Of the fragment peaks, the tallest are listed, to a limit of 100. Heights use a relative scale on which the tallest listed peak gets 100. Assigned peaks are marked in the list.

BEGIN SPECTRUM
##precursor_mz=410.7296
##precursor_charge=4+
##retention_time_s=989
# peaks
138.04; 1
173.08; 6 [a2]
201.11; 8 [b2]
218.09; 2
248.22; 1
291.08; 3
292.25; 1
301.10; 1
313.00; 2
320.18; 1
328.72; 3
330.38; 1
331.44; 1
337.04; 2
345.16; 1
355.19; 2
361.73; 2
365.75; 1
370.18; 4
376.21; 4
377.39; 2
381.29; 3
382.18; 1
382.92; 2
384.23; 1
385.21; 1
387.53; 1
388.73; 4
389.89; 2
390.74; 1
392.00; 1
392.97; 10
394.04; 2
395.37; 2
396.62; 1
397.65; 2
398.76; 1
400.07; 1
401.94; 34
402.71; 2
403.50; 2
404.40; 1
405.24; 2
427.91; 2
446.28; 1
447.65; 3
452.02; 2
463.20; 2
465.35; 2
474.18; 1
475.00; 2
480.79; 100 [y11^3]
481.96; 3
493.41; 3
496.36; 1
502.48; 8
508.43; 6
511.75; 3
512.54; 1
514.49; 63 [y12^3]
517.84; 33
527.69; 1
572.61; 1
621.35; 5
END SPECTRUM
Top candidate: VTSAHK(tmt)GPDETLR (probable)
PTMs: a TMT 6/10/11-plex tag on K6 | Formula: C67[13C]4H119N20[15N]O23 | Monoisotopic mass: 1638.8892 Da | Share of listed intensity explained: 47% | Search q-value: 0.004 | Protein: Bifunctional phosphoribosylaminoimidazole carboxylase/phosphoribosylaminoimidazole succinocarboxamide synthetase (PAICS, P22234) | Neutral mass: 1638.889 Da | Residues whose order the peaks leave open: S3-R13

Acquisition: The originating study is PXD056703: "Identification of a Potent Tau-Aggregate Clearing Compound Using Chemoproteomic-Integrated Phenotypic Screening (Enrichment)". This sample is of Homo sapiens origin. Sample details: strain: SH-SY5Y; material: cell lysate; extract: streptavidin enrichment of probe-labelled proteins. The digesting enzyme was trypsin. The instrument in this experiment was Orbitrap Fusion Lumos; ions were fragmented by CID. Fragment m/z values are accurate only to about 0.5.